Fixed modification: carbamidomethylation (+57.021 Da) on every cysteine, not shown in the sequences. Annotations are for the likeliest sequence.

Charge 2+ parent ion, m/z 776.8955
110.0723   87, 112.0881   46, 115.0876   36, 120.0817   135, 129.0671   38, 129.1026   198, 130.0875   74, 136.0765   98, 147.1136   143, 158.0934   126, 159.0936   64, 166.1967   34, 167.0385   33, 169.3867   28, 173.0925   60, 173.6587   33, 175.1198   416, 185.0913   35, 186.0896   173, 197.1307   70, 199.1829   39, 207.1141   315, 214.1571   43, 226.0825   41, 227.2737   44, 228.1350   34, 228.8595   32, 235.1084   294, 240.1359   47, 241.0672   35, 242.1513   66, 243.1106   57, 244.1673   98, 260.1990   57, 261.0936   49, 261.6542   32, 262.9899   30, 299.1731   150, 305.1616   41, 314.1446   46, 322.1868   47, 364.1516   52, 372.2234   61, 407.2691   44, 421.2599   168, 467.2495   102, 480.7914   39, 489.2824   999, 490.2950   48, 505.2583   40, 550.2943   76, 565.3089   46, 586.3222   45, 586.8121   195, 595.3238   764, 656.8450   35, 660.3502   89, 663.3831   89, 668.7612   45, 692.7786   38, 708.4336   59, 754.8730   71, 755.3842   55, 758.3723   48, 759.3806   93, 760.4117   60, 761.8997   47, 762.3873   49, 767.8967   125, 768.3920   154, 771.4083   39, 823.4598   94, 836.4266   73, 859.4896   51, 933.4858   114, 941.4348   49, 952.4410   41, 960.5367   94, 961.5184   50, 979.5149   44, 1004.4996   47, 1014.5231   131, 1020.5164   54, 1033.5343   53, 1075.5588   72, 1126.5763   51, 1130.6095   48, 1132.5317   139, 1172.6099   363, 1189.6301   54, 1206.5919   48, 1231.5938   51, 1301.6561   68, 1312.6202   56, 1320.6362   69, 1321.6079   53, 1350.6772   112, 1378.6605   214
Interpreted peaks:
  112.0881 immonium R-NH3
  120.0817 immonium F
  158.0934 y1-NH3
  175.1198 y1
  207.1141 a2
  235.1084 b2
  305.1616 y2-NH3
  322.1868 y2
  364.1516 b3
  421.2599 y3
  489.2824 y8++
  550.2943 y4
  586.3222 y10-H2O++
  586.8121 y10-NH3++
  595.3238 y10++
  663.3831 y5
  767.8967 precursor-H2O++
  768.3920 precursor-NH3++
  859.4896 y7-NH3
  960.5367 y8-NH3
  1075.5588 y9-NH3
  1132.5317 b10
  1172.6099 y10-NH3
  1189.6301 y10
  1231.5938 b11
  1301.6561 y11-NH3
  1350.6772 a12
  1378.6605 b12
Proposed peptides:
1) SFQ(deam)PDTGRIEVFR 99%
Modified residues: deamidation on Q3
Mass error: +5.3 ppm
Cleavages seen: 8 of 12
Residues whose order the peaks leave open: S1-F2, P4-D5, T6-R8

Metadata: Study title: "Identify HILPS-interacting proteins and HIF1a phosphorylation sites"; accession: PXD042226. Sampled organism(s): Homo sapiens. Recorded for this sample: material: RNA pull-down eluate; treatment: bait: biotinylated sense HILPS RNA. Proteolytic enzyme: trypsin. Run on Q Exactive, fragmented with HCD.